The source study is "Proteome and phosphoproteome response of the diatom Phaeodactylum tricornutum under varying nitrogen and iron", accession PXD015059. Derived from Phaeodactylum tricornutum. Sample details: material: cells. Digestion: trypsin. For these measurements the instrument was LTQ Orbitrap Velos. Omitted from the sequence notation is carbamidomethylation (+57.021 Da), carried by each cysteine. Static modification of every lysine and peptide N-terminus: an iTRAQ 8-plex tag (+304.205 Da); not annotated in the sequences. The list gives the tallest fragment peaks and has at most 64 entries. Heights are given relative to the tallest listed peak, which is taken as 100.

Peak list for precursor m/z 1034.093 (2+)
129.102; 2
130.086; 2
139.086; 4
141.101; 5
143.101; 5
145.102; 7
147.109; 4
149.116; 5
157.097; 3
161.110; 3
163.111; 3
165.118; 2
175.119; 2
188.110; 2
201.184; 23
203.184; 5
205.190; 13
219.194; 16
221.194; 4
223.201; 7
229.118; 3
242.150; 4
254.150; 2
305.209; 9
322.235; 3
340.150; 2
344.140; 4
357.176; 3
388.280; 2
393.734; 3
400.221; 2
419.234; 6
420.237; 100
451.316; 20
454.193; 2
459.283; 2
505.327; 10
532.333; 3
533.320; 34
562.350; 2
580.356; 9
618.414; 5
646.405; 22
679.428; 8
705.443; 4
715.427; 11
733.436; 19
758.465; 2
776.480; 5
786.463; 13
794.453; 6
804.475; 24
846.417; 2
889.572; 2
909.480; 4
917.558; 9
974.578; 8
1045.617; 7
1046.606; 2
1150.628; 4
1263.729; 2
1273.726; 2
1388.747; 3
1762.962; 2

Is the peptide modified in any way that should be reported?
No modifications to list.

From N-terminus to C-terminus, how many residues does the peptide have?
14 residues long.

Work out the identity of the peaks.
451.316 (y1 +K), 580.356 (y2 +E), 679.428 (y3 +V), 794.453 (y4 +D), 909.480 (y5 +D), 1150.628 (y8 +GAL), 420.237 (b1 +D), 533.320 (b2 +I), 646.405 (b3 +L), 733.436 (b4 +S), 804.475 (b5 +A), 917.558 (b6 +I), 974.578 (b7 +G), 1045.617 (b8 +A), 1273.726 (b10 +LD), 1388.747 (b11 +D), 562.350 (y2-18), 715.427 (b4-18), 786.463 (b5-18), 505.327 (a2), 618.414 (a3), 705.443 (a4), 776.480 (a5), 229.118 (internal LD), 242.150 (internal AIG), 357.176 (internal GALD), 305.209 (intact tag)

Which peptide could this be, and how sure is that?
DILSAIGALDDVEK
Confidence in the match: 99%

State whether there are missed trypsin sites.
No.